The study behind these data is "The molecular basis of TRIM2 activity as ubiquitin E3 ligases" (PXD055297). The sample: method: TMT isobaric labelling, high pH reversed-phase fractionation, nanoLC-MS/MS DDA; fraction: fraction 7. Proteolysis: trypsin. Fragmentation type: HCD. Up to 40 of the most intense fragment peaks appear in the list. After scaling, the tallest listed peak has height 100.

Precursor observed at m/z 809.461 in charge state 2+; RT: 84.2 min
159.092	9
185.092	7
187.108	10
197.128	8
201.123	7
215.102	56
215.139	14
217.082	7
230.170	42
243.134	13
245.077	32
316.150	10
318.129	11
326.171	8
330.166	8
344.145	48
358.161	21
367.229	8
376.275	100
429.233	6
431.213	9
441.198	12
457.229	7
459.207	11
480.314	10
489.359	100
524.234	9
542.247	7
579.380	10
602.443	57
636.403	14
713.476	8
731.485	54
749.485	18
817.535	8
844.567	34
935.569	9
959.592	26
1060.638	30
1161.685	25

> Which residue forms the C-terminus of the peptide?
Lysine (K)

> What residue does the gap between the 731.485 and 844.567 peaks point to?
Gap of 113.082 observed, consistent with residue mass 113.084 for leucine or isoleucine (L/I).

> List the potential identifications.
VDELTTDLEILK[TMT6plex]
Estimated probability: 99%

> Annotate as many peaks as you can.
187.108 [a2] | 197.128 [int(LT-H2O)] | 215.102 [b2] | 215.139 [int(LT)] | 217.082 [int(TD)] | 230.170 [whole tag] | 243.134 [int(EL)] | 245.077 [int(DE)] | 316.150 [a3] | 318.129 [int(TTD)] | 330.166 [int(TDL)] | 344.145 [b3] | 358.161 [int(DEL)] | 376.275 [y1] | 429.233 [a4] | 431.213 [int(LTTD)] | 457.229 [b4] | 459.207 [int(DELT)] | 489.359 [y2] | 602.443 [y3] | 713.476 [y4-H2O] | 731.485 [y4] | 844.567 [y5] | 959.592 [y6] | 1060.638 [y7] | 1161.685 [y8]

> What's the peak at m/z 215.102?
For m/z 215.102, the assignment is b2: the first 2 residues (VD), charge 1+.